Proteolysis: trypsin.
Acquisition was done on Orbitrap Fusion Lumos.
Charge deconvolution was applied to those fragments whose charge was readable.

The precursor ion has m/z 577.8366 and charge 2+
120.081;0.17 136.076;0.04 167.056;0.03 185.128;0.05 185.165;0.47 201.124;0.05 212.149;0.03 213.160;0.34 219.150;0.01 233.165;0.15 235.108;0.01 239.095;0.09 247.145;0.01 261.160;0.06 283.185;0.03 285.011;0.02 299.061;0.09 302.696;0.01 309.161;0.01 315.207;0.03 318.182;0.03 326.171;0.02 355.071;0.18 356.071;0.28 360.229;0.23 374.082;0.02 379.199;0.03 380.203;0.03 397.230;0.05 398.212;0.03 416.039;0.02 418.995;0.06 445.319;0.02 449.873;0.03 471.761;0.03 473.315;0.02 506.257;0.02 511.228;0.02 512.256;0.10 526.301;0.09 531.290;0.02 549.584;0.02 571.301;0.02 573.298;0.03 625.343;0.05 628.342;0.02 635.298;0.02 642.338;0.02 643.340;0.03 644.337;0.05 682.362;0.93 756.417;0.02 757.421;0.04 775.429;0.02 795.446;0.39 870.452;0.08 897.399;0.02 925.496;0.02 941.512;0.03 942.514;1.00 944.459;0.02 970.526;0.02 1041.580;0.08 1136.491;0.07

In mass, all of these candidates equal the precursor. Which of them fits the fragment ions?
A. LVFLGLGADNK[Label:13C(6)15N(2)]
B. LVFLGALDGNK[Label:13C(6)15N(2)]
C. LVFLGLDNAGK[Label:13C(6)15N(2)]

C.

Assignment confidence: 99%
Fragment ions: 120.08 imm. F, 185.17 a2, 212.15 y2, 213.16 b2, 219.15 VF-CO internal, 233.17 FL-CO internal, 247.15 VF internal, 261.16 FL internal, 283.19 y3, 318.18 FLG internal, 360.23 b3, 380.20 y4-NH3, 397.23 y4, 445.32 a4, 471.76 y9++, 473.32 b4, 512.26 y5, 625.34 y6, 682.36 y7, 795.45 y8, 942.51 y9, 1041.58 y10